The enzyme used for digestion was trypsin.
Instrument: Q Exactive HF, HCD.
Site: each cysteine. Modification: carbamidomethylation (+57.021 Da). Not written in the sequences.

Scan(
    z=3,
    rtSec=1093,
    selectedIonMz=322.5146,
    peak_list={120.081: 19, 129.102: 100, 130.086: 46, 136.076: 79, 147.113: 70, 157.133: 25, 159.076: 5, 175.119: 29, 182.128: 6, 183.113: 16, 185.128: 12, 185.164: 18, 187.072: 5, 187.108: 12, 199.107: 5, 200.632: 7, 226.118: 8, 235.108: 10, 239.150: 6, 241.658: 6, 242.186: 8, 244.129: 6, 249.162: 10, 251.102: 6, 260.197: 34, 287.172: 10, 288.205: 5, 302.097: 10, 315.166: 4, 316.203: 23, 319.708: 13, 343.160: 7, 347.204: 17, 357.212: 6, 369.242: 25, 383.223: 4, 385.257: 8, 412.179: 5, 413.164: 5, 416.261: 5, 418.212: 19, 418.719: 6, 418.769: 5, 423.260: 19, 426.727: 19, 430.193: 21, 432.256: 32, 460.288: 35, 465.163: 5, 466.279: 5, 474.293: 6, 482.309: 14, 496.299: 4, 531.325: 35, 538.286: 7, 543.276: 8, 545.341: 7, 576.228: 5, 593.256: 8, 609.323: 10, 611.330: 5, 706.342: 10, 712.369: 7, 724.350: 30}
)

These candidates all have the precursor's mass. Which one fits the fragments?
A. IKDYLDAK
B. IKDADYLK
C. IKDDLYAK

Choice B, IKDADYLK. Matching the b and y ions to the spectrum gives 6 for A, 11 for B and 6 for C.

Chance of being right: 0.99
Annotation: 147.113 y1 | 260.197 y2 | 423.260 y3 | 538.286 y4 | 609.323 y5 | 724.350 y6 | 426.727 y7^2 | 242.186 b2 | 357.212 b3 | 543.276 b5 | 706.342 b6 | 129.102 y1-18 | 130.086 y1-17 | 418.212 y7-17^2 | 302.097 internal DAD | 315.166 internal KDA | 430.193 internal KDAD | 465.163 internal DADY | 136.076 immonium Y